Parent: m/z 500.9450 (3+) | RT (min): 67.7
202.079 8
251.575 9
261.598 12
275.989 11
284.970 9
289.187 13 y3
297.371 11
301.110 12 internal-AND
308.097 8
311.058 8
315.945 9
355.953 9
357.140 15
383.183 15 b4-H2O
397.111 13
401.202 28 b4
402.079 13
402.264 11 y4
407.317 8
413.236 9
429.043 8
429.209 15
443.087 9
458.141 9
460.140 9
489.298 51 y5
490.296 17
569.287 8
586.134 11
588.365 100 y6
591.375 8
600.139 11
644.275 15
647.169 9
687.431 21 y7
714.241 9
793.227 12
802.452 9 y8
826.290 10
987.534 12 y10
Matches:
1. GLETIANDVVSLAAK (confidence 99%)
Modified residues: none
Calculated mass: 1499.8195 Da
Backbone bonds with an ion: 8 of 14
Neutral mass: 1499.813 Da
Residues whose order the peaks leave open: G1-T4, A6-N7, A13-K15

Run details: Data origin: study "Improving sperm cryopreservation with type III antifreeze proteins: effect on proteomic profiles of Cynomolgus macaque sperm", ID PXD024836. Sample conditions: organism: Macaca fascicularis; material: sperm. The proteins were cleaved with trypsin. Spectra from timsTOF Pro.